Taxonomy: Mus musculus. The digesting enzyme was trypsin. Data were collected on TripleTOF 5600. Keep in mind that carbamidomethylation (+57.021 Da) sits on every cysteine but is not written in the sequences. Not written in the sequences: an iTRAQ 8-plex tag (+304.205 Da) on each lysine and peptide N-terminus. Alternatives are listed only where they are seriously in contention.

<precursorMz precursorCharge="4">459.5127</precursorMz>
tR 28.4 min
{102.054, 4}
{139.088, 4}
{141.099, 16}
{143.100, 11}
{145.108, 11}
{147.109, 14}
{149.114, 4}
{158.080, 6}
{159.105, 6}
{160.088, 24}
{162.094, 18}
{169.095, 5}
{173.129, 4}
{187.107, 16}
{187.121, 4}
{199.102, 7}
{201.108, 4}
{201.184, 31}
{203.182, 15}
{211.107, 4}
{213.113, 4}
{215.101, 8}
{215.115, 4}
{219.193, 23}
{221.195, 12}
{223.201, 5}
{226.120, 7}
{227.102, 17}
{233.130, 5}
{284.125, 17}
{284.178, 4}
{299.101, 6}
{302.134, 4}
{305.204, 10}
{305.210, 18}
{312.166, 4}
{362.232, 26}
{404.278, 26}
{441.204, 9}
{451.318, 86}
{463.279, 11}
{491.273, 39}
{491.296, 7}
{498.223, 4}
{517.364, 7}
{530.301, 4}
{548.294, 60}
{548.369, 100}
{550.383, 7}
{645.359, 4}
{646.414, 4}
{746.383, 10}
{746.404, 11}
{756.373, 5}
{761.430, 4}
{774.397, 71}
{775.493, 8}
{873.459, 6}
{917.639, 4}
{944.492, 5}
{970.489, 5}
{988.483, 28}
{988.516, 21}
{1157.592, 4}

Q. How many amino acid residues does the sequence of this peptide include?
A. 12 residues.

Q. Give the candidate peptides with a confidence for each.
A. GEGPEVDVSLPK
Confidence: very high

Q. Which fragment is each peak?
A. 102.05 is imm(E); 169.10 is int(VS-H2O); 187.11 is int(VS); 215.10 is int(VD); 227.10 is int(PE); 284.13 is int(EGP); 302.13 is int(DVS); 305.21 is intact tag; 362.23 is b1; 451.32 is y1; 463.28 is a2; 491.27 is b2; 548.29 is b3; 548.37 is y2; 645.36 is b4; 756.37 is b5-H2O; 774.40 is b5; 873.46 is b6; 970.49 is b7-H2O; 988.48 is b7

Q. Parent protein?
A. AHNAK nucleoprotein (Ahnak, E9Q616), residues 3345 to 3356.